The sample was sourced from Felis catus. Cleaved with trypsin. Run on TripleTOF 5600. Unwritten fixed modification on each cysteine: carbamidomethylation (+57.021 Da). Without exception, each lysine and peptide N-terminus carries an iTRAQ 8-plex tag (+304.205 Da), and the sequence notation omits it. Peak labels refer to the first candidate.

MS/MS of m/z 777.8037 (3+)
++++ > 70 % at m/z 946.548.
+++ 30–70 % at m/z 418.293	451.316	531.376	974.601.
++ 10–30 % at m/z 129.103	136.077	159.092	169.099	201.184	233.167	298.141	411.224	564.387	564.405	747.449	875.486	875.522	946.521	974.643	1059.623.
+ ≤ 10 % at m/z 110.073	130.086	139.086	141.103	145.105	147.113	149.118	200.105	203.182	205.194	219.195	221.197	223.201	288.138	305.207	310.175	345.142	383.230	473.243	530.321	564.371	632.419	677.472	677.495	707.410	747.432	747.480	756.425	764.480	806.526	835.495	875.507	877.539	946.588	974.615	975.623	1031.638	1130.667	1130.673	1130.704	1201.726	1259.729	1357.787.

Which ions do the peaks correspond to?
y1+ (451.32) | y2+ (564.41) | y3+ (677.50) | y4+ (806.53) | y6+ (974.62) | y8+ (1130.70) | b1+ (418.29) | b2+ (531.38) | b3+ (632.42) | b4+ (747.45) | b5+ (875.51) | b6+ (946.55) | b7+ (1059.62) | b8+ (1130.67) | b9+ (1201.73) | b11+ (1357.79) | a7+ (1031.64) | internal-PAE (298.14) | internal-TDQ (345.14) | internal-PAEI (411.22)

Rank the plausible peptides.
IITDQAIAAGVPAEIIK
Confidence: 99%
Alternative assignments: none found

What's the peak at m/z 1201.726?
The annotation at m/z 1201.726 is b9+, which stands for the first 9 residues (IITDQAIAA), charge 1+.

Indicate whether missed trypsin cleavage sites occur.
None present.